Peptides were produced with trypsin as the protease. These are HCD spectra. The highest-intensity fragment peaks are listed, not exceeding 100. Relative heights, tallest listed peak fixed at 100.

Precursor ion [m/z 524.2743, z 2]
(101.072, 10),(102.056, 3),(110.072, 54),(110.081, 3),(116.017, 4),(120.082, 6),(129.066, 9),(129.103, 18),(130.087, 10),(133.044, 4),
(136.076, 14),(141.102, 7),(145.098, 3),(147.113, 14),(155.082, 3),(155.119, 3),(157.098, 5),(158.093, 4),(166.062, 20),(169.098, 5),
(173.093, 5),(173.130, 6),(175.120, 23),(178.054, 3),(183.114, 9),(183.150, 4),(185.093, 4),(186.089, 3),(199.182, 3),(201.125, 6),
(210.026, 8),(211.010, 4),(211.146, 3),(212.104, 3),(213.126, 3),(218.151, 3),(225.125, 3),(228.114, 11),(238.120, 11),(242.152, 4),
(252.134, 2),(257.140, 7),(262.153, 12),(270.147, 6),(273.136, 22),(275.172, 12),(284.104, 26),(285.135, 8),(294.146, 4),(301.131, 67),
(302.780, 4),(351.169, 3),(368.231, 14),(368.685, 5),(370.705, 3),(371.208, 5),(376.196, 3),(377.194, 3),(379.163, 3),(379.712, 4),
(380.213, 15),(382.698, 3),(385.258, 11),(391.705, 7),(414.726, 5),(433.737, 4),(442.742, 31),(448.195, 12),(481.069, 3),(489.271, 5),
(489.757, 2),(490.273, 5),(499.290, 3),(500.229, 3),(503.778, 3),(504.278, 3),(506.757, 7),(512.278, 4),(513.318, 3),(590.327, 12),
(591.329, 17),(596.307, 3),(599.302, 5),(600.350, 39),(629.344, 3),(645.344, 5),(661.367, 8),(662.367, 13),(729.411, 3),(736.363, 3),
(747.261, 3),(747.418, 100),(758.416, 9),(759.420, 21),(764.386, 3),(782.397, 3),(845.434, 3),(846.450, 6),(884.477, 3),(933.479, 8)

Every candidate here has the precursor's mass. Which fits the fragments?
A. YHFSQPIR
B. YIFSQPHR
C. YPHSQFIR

Answer: A, YHFSQPIR. Matched b and y ions stand at 9 for A, 4 for B and 3 for C.

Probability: 0.99
Labelled peaks:
* 175.120 = y1
* 385.258 = y3
* 513.318 = y4
* 600.350 = y5
* 747.418 = y6
* 884.477 = y7
* 442.742 = y7(2+)
* 301.131 = b2
* 448.195 = b3
* 158.093 = y1-NH3
* 368.231 = y3-NH3
* 729.411 = y6-H2O
* 433.737 = y7-H2O(2+)
* 273.136 = a2
* 183.150 = PI-CO internal
* 211.146 = PI internal
* 257.140 = HF-CO internal
* 285.135 = HF internal
* 500.229 = HFSQ internal
* 101.072 = Q immonium
* 110.072 = H immonium
* 120.082 = F immonium
* 136.076 = Y immonium
Probably mixed in: LSSPATLNSR/2 at m/z 523.29, with b2 201.125, y2 262.153, y3 376.196, y5 590.327, y6 661.367, y7 758.416